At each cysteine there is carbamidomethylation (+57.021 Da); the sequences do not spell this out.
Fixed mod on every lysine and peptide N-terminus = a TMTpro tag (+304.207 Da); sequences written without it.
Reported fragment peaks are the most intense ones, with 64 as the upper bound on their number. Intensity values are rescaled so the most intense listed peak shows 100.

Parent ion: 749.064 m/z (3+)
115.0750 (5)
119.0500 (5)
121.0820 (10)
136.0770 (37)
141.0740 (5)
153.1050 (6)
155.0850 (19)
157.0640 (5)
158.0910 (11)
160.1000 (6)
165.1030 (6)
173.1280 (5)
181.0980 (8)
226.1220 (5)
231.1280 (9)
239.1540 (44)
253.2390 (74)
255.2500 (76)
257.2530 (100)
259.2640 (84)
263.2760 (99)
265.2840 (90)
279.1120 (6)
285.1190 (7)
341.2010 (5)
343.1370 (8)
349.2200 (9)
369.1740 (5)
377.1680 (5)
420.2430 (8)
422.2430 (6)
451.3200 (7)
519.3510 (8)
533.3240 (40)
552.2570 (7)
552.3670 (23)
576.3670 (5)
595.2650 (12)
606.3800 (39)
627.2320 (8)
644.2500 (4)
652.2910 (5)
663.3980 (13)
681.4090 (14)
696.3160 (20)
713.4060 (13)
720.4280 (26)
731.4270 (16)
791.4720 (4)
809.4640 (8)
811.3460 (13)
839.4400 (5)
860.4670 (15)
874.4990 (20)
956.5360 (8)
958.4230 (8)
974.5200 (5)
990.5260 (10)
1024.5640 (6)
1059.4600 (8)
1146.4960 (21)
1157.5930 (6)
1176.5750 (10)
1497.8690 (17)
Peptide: DIPTENSDIFQETK (prob. 99%)
Chemical formula: C86[13C]14H159N19[15N]4O34 | Cleavages seen: 11 of 13 | Order not shown by the fragments: P3-T4, S7-D8
Fragment ions: 451.3200 -> y1 | 552.3670 -> y2 | 681.4090 -> y3 | 809.4640 -> y4 | 956.5360 -> y5 | 420.2430 -> b1 | 533.3240 -> b2 | 731.4270 -> b4 | 860.4670 -> b5 | 974.5200 -> b6 | 1176.5750 -> b8 | 663.3980 -> y3-H2O
Probable co-eluting peptide: TLSPGDNLSTFDTPYCR/3 at m/z 750.03, with 595.2650 -> y4 | 606.3800 -> b3 | 696.3160 -> y5 | 1059.4600 -> y8

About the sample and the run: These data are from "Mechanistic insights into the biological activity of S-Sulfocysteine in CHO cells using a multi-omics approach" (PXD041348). Taxon: Cricetulus griseus. Sample details: run type: fraction series; strain: CHO-K1 GS; material: cells; extract: tryptic peptides, high pH reversed-phase fraction; fraction: fraction 2. Protein digestion was performed with trypsin. The mass spectrometer used for acquisition was timsTOF Pro.